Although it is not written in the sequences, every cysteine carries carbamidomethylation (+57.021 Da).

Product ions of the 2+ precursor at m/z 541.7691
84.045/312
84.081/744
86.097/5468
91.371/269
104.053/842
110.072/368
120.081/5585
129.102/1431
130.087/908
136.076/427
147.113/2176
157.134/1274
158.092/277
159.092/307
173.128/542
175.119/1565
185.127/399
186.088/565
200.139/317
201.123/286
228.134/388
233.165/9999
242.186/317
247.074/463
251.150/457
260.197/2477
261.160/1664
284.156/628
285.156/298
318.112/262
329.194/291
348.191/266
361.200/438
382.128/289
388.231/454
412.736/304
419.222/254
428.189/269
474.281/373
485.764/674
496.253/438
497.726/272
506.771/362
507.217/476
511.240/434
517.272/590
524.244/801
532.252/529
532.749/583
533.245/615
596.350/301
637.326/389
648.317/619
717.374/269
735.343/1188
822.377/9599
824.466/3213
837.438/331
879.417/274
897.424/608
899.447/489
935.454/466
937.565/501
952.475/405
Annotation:
175.119  y1 +R
388.231  y3 +NV
517.272  y4 +E
648.317  y5 +M
735.343  y6 +S
822.377  y7 +S
935.454  y8 +I
261.160  b2 +FI
348.191  b3 +S
158.092  y1-NH3
233.165  a2
173.128  int(IS-CO)
201.123  int(IS)
84.045  imm. E-H2O
86.097  imm. L/I
104.053  imm. M
120.081  imm. F
Top hit: FISSMENVR
Conf.: 0.99
Modifications: none | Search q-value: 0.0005 | Protein match: folate gamma-glutamyl hydrolase (PSYICH_LOCUS14990, A0A9P0GIZ0) | Residues: 210-218 | Taxon: Psylliodes chrysocephalus

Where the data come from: Source organism: Psylliodes chrysocephalus. Experimental condition: material: whole body, adult females (pool of 4). The digesting enzyme was trypsin. Mass spectrometer Q Exactive, fragmentation HCD.